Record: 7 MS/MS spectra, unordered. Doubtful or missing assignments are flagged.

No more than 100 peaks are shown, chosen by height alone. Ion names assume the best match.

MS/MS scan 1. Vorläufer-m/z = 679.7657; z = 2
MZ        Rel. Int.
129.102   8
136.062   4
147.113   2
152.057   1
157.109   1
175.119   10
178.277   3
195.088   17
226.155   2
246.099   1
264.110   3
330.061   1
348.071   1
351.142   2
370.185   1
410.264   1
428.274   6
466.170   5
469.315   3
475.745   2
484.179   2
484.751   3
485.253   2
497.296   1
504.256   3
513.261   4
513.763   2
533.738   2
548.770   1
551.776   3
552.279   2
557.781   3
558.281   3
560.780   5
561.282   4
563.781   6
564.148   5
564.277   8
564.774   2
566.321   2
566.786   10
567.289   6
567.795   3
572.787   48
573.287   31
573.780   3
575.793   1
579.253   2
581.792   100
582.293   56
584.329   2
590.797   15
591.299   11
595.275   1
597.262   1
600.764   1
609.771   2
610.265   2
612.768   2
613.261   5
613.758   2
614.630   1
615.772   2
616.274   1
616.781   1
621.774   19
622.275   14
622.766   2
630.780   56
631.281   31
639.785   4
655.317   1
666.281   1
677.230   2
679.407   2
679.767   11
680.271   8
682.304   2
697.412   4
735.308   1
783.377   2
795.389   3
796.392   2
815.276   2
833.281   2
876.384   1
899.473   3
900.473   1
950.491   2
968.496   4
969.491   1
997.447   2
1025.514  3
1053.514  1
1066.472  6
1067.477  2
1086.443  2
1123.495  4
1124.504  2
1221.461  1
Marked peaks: y1 175.119; y3 428.274; y4 595.275; y5 682.304; y6 795.389; y8 997.447; y10 1221.461; b2 195.088; b5 564.148; b6 677.230; y1-H2O 157.109; y3-H2O 410.264; y4-H3PO4 497.296; y5-H3PO4 584.329; y6-H3PO4 697.412; y8-H3PO4 899.473; y9-H3PO4 1066.472; y9-H3PO4²⁺ 533.738; y10-H3PO4 1123.495; b3-H3PO4 264.110; b4-H3PO4 351.142; b5-H3PO4 466.170; b6-H3PO4 579.253; b7-H3PO4 666.281; b8-H3PO4 833.281; b10-H3PO4 1086.443; prec-H3PO4²⁺ 630.780; prec²⁺ 679.767; prec-H3PO4²⁺ isotope 631.281; prec²⁺ isotope 680.271; y6 isotope 796.392; y8-H3PO4 isotope 900.473; y9-H3PO4 isotope 1067.477; y10-H3PO4 isotope 1124.504
Top hit: HGS(ph)SDISS(ph)PRR (prob. 95%)
Matched intensity: 31%
Neutral mass: 1357.517 Da

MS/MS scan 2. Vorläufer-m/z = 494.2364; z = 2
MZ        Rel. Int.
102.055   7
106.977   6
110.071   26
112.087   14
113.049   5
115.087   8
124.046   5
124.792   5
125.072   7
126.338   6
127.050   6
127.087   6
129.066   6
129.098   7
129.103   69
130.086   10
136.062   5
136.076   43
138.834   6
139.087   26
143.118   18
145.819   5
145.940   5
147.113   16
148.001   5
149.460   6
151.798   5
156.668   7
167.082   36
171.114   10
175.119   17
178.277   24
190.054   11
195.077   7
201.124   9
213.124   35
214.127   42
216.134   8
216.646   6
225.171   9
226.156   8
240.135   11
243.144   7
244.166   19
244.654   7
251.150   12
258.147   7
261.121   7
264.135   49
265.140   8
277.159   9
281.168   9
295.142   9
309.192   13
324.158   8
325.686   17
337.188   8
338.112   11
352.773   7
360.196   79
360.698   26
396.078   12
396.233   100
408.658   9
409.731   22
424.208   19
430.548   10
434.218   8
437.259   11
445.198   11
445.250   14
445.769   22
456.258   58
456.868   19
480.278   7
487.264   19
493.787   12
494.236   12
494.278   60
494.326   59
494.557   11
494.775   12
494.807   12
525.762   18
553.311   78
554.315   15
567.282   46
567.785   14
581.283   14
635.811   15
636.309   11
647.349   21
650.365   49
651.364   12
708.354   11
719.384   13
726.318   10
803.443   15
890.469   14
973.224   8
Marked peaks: y1 175.119; y4 456.258; y5 553.311; y5²⁺ 277.159; y6 650.365; y6²⁺ 325.686; b2 171.114; b3 338.112; y7-H3PO4 719.384; y7-H3PO4²⁺ 360.196; y8-H3PO4²⁺ 409.731; b3-H3PO4 240.135; b4-H3PO4 337.188; a2 143.118; prec-H3PO4²⁺ 445.250; prec²⁺ 494.236; imm(R-NH3) 112.087; y7-H3PO4²⁺ isotope 360.698; y5 isotope 554.315; y6 isotope 651.364
Top hit: AVS(ph)PPPSPR (prob. 99%)
Matched intensity: 28%
Neutral mass: 986.458 Da

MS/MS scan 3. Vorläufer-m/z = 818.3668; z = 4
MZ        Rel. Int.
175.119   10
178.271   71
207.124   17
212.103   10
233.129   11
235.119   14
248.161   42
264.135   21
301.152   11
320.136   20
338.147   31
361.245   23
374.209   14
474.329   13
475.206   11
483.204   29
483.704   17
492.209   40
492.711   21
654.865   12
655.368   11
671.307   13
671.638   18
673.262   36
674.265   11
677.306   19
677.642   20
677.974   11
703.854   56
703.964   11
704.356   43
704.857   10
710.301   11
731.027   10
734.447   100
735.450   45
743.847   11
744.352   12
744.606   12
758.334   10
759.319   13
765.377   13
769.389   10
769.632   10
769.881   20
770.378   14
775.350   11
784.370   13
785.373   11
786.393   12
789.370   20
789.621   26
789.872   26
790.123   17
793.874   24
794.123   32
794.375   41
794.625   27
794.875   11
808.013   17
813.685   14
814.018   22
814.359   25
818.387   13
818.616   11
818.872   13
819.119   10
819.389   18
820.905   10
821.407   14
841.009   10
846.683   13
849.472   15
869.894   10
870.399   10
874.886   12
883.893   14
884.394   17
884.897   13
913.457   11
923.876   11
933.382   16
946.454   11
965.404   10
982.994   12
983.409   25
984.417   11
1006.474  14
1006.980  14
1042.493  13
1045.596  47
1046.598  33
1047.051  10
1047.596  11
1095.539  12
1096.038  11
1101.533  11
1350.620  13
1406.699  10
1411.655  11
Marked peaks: y2 248.161; y3 361.245; y4 474.329; y6 734.447; y7 849.472; y9 1045.596; y12 1406.699; y12²⁺ 703.854; y14²⁺ 820.905; y19²⁺ 1095.539; b3 338.147; b4 475.206; y12-H3PO4²⁺ 654.865; b3-H2O 320.136; b7-H2O 759.319; b9-H3PO4 983.409; b9-H3PO4²⁺ 492.209; b16-H3PO4²⁺ 883.893; b16-H2O²⁺ 923.876; prec-H3PO4⁴⁺ 793.874; int. PYL 374.209; int. PPS(ph)PVD 673.262; b9-H3PO4²⁺ isotope 492.711; y12-H3PO4²⁺ isotope 655.368; int. PPS(ph)PVD isotope 674.265; y12²⁺ isotope 704.356; y12²⁺ 2nd isotope 704.857; y6 isotope 735.450; prec-H3PO4⁴⁺ isotope 794.123; prec-H3PO4⁴⁺ 2nd isotope 794.375; prec-H3PO4⁴⁺ 3rd isotope 794.625; y14²⁺ isotope 821.407; b16-H3PO4²⁺ isotope 884.394; b16-H3PO4²⁺ 2nd isotope 884.897; b9-H3PO4 isotope 984.417; y9 isotope 1046.598; y9 2nd isotope 1047.596; y19²⁺ isotope 1096.038
Top hit: EAHHSNTHS(ph)PEVSHPHPPS(ph)PVDPYLLTK (prob. 65%) / EAHHS(ph)NTHSPEVSHPHPPS(ph)PVDPYLLTK (prob. 20%) / EAHHSNT(ph)HSPEVSHPHPPS(ph)PVDPYLLTK (prob. 10%)
The site of the modification is ambiguous.
Neutral mass: 3269.438 Da

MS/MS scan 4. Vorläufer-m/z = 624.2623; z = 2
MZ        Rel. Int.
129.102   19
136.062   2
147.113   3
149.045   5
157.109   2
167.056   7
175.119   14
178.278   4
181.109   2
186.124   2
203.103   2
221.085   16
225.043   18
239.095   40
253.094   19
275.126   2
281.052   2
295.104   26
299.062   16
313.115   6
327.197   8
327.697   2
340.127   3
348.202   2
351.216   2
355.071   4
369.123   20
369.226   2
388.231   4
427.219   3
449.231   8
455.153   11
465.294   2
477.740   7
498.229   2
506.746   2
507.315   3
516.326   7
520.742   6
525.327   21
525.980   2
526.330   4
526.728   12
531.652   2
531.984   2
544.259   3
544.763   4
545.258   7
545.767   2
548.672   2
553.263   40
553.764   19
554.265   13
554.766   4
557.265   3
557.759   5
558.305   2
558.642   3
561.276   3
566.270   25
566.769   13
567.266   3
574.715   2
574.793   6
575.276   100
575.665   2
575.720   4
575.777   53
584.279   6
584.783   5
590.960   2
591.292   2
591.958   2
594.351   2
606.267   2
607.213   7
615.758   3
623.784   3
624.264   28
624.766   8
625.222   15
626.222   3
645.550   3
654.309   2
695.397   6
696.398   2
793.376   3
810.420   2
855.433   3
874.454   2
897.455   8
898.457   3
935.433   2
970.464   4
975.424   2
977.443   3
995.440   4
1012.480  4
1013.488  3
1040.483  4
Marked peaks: y1 175.119; y4 525.327; y6 793.376; y8 995.440; y8²⁺ 498.229; b2 253.094; b3 340.127; b4 455.153; y1-H2O 157.109; y4-H2O 507.315; y5-H3PO4 594.351; y6-H3PO4 695.397; y6-H3PO4²⁺ 348.202; y7-H3PO4 810.420; y8-H3PO4 897.455; y8-H3PO4²⁺ 449.231; y9-H3PO4 1012.480; y9-H3PO4²⁺ 506.746; b6-H3PO4²⁺ 313.115; b9-H3PO4 975.424; prec-H3PO4²⁺ 575.276; prec-NH3²⁺ 615.758; prec²⁺ 624.264; int. PPR 351.216; y4 isotope 526.330; prec-H3PO4²⁺ isotope 575.777; prec²⁺ isotope 624.766; y6-H3PO4 isotope 696.398; y8-H3PO4 isotope 898.457; y9-H3PO4 isotope 1013.488
Top hit: HDSDTS(ph)PPRR (prob. 90%) / HDSDT(ph)SPPRR (prob. 10%)
The site of the modification is ambiguous.
Matched intensity: 40%
Neutral mass: 1246.510 Da

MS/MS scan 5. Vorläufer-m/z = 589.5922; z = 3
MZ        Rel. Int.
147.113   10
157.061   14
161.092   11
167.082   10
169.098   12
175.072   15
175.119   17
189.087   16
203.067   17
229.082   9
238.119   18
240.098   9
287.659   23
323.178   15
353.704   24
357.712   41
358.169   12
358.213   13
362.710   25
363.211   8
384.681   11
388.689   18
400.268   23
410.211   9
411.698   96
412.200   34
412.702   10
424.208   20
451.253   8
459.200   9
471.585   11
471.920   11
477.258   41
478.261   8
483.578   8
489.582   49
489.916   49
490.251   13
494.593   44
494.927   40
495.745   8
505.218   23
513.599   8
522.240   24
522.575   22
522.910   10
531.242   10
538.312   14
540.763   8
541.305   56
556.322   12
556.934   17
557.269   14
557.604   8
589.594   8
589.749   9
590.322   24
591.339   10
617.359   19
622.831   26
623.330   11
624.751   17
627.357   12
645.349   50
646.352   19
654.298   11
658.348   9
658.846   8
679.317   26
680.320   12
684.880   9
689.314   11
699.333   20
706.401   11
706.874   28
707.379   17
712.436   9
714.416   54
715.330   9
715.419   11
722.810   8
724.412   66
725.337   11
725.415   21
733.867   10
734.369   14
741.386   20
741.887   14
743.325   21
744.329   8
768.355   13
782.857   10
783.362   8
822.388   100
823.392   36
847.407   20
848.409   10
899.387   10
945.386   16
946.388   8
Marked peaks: y1 175.119; y3 400.268; y5 654.298; y6 725.337; y7 822.388; y7²⁺ 411.698; y9²⁺ 495.745; y14²⁺ 782.857; y14³⁺ 522.240; b2 203.067; b9 945.386; y5-H3PO4 556.322; y6-H3PO4 627.357; y7-H3PO4 724.412; y7-H3PO4²⁺ 362.710; y14-H3PO4²⁺ 733.867; b7-H3PO4 679.317; b8-H3PO4²⁺ 388.689; b9-H3PO4 847.407; b9-H3PO4²⁺ 424.208; a2 175.072; prec-H3PO4³⁺ 556.934; prec³⁺ 589.594; y7-H3PO4²⁺ isotope 363.211; y7²⁺ isotope 412.200; y7²⁺ 2nd isotope 412.702; y14³⁺ isotope 522.575; y14³⁺ 2nd isotope 522.910; prec-H3PO4³⁺ isotope 557.269; prec-H3PO4³⁺ 2nd isotope 557.604; b7-H3PO4 isotope 680.320; y7-H3PO4 isotope 725.415; y14-H3PO4²⁺ isotope 734.369; y14²⁺ isotope 783.362; y7 isotope 823.392; b9-H3PO4 isotope 848.409; b9 isotope 946.388
Top hit: SDPRGPS(ph)PAPASS(ph)PKR (prob. 80%) / SDPRGPS(ph)PAPAS(ph)SPKR (prob. 20%)
The site of the modification is ambiguous.
Neutral mass: 1765.755 Da

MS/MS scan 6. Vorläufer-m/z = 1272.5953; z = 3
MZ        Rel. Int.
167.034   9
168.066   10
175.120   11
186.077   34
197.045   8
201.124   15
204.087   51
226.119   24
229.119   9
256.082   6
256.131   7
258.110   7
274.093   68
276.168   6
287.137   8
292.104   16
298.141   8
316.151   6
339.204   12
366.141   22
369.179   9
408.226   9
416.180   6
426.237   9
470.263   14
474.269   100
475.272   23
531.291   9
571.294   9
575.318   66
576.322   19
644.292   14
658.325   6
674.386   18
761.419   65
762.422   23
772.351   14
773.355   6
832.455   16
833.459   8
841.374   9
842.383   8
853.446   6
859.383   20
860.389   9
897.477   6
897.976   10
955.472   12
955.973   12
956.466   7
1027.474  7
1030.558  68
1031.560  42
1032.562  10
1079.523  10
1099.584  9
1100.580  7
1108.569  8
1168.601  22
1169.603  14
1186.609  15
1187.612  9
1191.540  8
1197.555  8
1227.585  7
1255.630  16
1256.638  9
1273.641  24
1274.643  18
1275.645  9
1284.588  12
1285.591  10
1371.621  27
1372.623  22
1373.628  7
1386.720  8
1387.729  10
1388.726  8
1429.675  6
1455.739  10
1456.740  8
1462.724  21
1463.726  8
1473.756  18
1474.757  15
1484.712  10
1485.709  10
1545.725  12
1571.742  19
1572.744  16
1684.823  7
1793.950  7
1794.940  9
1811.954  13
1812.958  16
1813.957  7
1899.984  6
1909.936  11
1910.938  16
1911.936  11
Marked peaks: y1 175.120; y2 276.168; y4 474.269; y5 575.318; y6 674.386; y7 761.419; y8 832.455; y10 1030.558; y11 1197.555; y12 1284.588; y13 1371.621; y14 1484.712; y15 1571.742; y16 1684.823; y18 1909.936; y18²⁺ 955.472; b2 229.119; b3 316.151; b6 644.292; b8 772.351; b9 859.383; b11 1027.474; b13 1227.585; b15 1429.675; y11-H3PO4 1099.584; y12-H3PO4 1186.609; y14-H3PO4 1386.720; y15-H3PO4 1473.756; y18-H3PO4 1811.954; b3-H2O 298.141; b4-H2O 369.179; b9-H2O 841.374; a2 201.124; int. PQ 226.119; int. ASP 256.131; int. QE 258.110; int. SAQ 287.137; int. PQL 339.204; int. SAQE 416.180; int. SPQL 426.237; int. PASLMA 571.294; y4 isotope 475.272; y5 isotope 576.322; y7 isotope 762.422; b8 isotope 773.355; y8 isotope 833.459; b9-H2O isotope 842.383; b9 isotope 860.389; y18²⁺ isotope 955.973; y18²⁺ 2nd isotope 956.466; y10 isotope 1031.560; y10 2nd isotope 1032.562; y11-H3PO4 isotope 1100.580; y12-H3PO4 isotope 1187.612; y12 isotope 1285.591; y13 isotope 1372.623; y13 2nd isotope 1373.628; y14-H3PO4 isotope 1387.729; y14-H3PO4 2nd isotope 1388.726; y15-H3PO4 isotope 1474.757; y14 isotope 1485.709; y15 isotope 1572.744; y18-H3PO4 isotope 1812.958; y18-H3PO4 2nd isotope 1813.957; y18 isotope 1910.938; y18 2nd isotope 1911.936
Top hit: DISAQEGASPASLMAMGTTSPQLSLSSS(ph)PTASVTPTTR (prob. 98%)
Matched intensity: 68%
Neutral mass: 3814.764 Da

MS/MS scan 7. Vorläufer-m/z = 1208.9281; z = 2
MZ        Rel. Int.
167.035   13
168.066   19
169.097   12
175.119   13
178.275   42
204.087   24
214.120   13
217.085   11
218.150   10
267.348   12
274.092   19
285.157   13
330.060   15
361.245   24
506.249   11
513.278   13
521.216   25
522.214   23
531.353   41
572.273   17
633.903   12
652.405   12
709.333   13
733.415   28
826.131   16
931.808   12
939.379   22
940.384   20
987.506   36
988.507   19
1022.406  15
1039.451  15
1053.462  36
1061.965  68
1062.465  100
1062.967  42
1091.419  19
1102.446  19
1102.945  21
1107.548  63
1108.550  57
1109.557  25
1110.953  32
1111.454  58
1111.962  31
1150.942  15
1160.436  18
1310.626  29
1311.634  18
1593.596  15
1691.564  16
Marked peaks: none made
Top hit: no reliable match
Neutral mass: 2415.842 Da

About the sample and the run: Species listed for the study: Saccharomyces cerevisiae and Homo sapiens. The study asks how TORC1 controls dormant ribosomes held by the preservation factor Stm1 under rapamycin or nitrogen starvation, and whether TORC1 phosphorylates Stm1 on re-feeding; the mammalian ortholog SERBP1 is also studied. Run on Orbitrap Fusion Lumos.